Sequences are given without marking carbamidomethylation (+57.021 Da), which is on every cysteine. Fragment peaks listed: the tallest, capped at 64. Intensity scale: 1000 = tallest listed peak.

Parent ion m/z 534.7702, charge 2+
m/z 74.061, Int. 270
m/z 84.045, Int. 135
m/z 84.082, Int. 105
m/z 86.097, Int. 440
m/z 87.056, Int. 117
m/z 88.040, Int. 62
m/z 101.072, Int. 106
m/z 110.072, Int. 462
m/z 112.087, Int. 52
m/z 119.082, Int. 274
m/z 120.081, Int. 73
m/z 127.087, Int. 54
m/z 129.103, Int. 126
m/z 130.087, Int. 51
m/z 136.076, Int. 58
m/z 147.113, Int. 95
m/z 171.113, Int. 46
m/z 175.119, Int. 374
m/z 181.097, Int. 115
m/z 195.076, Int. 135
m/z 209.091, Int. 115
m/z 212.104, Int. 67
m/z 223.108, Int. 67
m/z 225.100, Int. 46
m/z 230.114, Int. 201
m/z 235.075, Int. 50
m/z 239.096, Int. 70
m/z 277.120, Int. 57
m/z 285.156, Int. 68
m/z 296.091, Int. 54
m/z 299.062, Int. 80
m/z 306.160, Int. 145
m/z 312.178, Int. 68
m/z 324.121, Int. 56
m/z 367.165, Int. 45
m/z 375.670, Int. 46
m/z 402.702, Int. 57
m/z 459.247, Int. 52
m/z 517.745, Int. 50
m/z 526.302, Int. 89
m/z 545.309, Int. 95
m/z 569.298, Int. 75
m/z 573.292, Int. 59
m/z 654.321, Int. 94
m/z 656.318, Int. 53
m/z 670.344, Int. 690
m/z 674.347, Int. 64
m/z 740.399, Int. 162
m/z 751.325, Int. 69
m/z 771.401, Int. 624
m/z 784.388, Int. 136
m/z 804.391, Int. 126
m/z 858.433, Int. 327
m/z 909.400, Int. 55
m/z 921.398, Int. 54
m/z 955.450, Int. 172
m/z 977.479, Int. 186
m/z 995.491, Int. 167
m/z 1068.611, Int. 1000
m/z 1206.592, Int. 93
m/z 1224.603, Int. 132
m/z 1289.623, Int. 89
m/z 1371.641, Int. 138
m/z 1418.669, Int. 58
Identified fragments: 670.344: y5, 110.072: imm(H), 86.097: imm(L/I), 175.119: y1, 955.450: y8, 784.388: y6, 87.056: imm(N), 120.081: imm(F), 312.178: y2, 285.156: b3, 573.292: y4, 112.087: imm(R-NH3), 459.247: y3, 171.113: b2
Candidate peptides:
- LGNNPNFHR	0.99
PTMs: none; Formula: C46H69N17O13; Mass error: -0.2 ppm; Share of listed intensity explained: 30%; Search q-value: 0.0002; Precursor neutral mass: 1067.526 Da; Order not shown by the fragments: none

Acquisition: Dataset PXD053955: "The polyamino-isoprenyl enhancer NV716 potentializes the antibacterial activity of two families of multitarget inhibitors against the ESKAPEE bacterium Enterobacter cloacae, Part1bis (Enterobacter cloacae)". Sample source (organism): Enterobacter cloacae. enzyme=trypsin. Instrument = Q Exactive Plus. The software merged each recognised isotope cluster into one peak at charge 1.